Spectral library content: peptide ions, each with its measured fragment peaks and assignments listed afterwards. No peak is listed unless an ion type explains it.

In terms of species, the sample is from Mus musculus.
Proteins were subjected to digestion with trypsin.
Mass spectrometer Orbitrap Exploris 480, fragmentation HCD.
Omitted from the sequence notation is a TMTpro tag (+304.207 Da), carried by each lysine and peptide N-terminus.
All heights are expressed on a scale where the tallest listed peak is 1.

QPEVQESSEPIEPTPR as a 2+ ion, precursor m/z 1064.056
175.120, 0.06 [y1]
227.104, 0.06 [internal PE]
255.147, 0.08 [y2-NH3]
272.174, 0.06 [y2]
305.217, 0.17 [tag ion]
405.281, 0.34 [a1]
433.276, 1.00 [b1]
470.275, 0.43 [y4]
599.317, 0.07 [y5]
659.372, 0.13 [b3]
758.443, 0.09 [b4]
792.429, 0.05 [y7-NH3]
809.457, 0.43 [y7]
886.503, 0.10 [b5]
1025.533, 0.07 [y9]
1112.565, 0.15 [y10]
1241.609, 0.07 [y11]
1318.654, 0.10 [b9]
1369.671, 0.13 [y12]
1468.740, 0.12 [y13]
1694.835, 0.63 [y15]
Match confidence: confident, 99%

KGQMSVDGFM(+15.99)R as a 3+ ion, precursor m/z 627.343
120.081, 0.14 [F immonium]
158.093, 0.08 [y1-NH3]
175.120, 0.34 [y1]
305.216, 0.07 [tag ion]
461.805, 0.08 [b3(2+)]
462.249, 1.00 [y4-CH4SO]
526.247, 0.23 [y4]
527.327, 0.12 [b4(2+)]
570.843, 0.09 [b5(2+)]
606.010, 0.68 [prec-CH4SO(3+)]
677.891, 0.25 [b7(2+)]
706.402, 0.16 [b8(2+)]
763.378, 0.11 [y7-CH4SO]
894.420, 0.07 [y8-CH4SO]
1079.500, 0.19 [y10-CH4SO]
Match confidence: confident, 99%

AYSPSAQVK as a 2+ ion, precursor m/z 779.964
305.216, 0.31 [tag ion]
348.258, 0.21 [a1]
376.254, 0.94 [b1]
384.190, 0.19 [internal PSAQ]
451.323, 1.00 [y1]
483.260, 0.08 [internal PSAQV]
511.324, 0.16 [a2]
539.318, 0.58 [b2]
550.392, 0.45 [y2]
598.357, 0.15 [a3]
608.342, 0.11 [b3-H2O]
626.351, 0.83 [b3]
678.453, 0.31 [y3]
749.489, 0.19 [y4]
810.437, 0.29 [b5]
836.522, 0.13 [y5]
853.482, 0.10 [a6]
881.475, 0.32 [b6]
933.575, 0.90 [y6]
981.536, 0.08 [a7]
1009.536, 0.38 [b7]
1020.610, 0.27 [y7]
1080.608, 0.08 [a8]
1108.604, 0.23 [b8]
1183.672, 0.25 [y8]
Match confidence: confident, 99%